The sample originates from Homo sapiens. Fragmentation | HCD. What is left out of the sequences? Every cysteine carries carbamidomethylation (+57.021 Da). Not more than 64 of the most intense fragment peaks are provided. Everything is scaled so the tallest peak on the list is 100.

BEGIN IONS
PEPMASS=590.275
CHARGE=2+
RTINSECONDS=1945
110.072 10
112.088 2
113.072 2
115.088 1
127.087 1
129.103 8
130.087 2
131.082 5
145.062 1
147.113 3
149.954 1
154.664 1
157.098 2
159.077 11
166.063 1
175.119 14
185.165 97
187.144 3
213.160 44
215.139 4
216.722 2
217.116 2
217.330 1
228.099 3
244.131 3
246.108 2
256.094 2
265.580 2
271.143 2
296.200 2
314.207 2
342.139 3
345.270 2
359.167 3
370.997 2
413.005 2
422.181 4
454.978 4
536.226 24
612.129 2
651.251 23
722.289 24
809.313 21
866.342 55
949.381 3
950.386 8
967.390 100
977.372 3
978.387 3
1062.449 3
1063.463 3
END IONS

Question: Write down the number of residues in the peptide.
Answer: 11 residues.

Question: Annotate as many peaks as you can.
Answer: 112.088 imm(R-NH3), 131.082 int. TG-CO, 145.062 int. GS, 159.077 int. TG, 175.119 y1, 185.165 a2, 187.144 int. LT-CO, 213.160 b2, 215.139 int. LT, 228.099 int. TGS-H2O, 246.108 int. TGS, 296.200 b3-H2O, 314.207 b3, 422.181 y3, 536.226 y4, 651.251 y5, 722.289 y6, 809.313 y7, 866.342 y8, 949.381 y9-H2O, 967.390 y9

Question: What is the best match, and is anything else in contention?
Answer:
* VLTGSADNSCR	very strong

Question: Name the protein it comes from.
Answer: Eukaryotic translation initiation factor 3 subunit I (EIF3I, Q13347), residues 67 to 77.

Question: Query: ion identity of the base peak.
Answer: At m/z 967.390 the ion is y9, which denotes the last 9 residues (TGSADNSCR), charge 1+.

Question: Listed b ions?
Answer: b2 and b3.

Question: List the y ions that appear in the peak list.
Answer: y1, y3, y4, y5, y6, y7, y8 and y9.